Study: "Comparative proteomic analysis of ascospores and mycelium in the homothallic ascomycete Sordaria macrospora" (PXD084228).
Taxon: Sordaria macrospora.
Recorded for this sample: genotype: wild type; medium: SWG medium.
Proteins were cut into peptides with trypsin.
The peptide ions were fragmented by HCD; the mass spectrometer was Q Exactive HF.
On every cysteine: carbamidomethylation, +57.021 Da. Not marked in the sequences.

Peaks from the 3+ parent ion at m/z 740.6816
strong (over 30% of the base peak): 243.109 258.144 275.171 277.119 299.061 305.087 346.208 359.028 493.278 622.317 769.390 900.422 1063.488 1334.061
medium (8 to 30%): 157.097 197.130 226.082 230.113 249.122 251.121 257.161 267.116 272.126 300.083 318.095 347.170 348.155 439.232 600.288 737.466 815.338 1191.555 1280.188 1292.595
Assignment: GVDDSVNQLTQYMFEFAQK (almost certain)
PTMs: none | Molecular formula: C98H146N24O33S | Error: +1.1 ppm | Share of listed intensity explained: 70% | Bonds covered: 12 of 18 | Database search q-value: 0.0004 | Species: Sordaria macrospora | Stretches of unproven order: G1-V2, D4-Q8, Q18-K19
Fragment annotation: 275.17 y2+, 346.21 y3+, 493.28 y4+, 622.32 y5+, 769.39 y6+, 900.42 y7+, 1063.49 y8+, 1191.56 y9+, 1292.60 y10+, 157.10 b2+, 272.13 b3+, 815.34 b8+, 257.16 y2-H2O+, 258.14 y2-NH3+, 230.11 internal-TQ, 243.11 internal-NQ, 249.12 internal-FE-CO, 277.12 internal-FE, 300.08 internal-DDS-H2O, 318.10 internal-DDS, 347.17 internal-FAQ, 348.16 internal-EFA